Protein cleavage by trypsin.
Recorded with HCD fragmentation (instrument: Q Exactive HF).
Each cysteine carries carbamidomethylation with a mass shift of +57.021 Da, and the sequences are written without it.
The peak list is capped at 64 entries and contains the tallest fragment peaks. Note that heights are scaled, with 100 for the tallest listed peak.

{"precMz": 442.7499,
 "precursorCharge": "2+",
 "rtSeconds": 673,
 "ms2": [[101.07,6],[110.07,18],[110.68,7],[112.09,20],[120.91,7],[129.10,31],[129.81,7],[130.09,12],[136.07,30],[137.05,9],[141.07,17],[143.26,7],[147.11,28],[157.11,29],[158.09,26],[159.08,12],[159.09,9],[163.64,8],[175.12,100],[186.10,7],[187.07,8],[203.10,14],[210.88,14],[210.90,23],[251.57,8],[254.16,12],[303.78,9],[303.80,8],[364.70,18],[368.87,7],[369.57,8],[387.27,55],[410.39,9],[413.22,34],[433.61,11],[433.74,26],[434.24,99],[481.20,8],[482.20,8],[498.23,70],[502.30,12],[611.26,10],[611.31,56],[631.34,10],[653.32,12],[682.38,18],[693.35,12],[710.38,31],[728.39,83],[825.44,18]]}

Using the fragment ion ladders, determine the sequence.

Precursor neutral mass is 883.485 Da (m/z 442.7499, charge state 2+).

The y-ion series, read from the C-terminus, with a start of 19.018 (water plus a proton):
y1 175.12: +156.10 = R
y3 387.27: +212.15 = a gap that may be L/I + V (this step gives no order)
y4 502.30: +115.03 = D
y5 631.34: +129.04 = E
y6 728.39: +97.05 = P
Intact peptide (MH+) less the final y ion: 156.10 = R

From the N-terminus, the b series, with one proton (1.007) as its origin:
b2 254.16: +253.15 = a gap that may be P + R (this step gives no order)
b4 498.23: +244.07 = a gap that may be D + E, or M(+15.99) + P (this step gives no order)
b5 611.31: +113.08 = L/I
b6 710.38: +99.07 = V
Last b ion to MH+ minus water: 156.10 = R

With a calculated mass of 883.488 Da, RPEDIVR is the matched peptide. The steps do not tell L from I, so the letters chosen there are not shown by the ladders.

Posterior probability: 0.99
Peaks accounted for:
112.09,imm. R-NH3
157.11,y1-H2O
158.09,y1-NH3
175.12,y1
254.16,b2
364.70,y6(2+)
387.27,y3
433.74,p-H2O(2+)
434.24,p-NH3(2+)
481.20,b4-NH3
498.23,b4
502.30,y4
611.31,b5
631.34,y5
682.38,a6
693.35,b6-NH3
710.38,b6
728.39,y6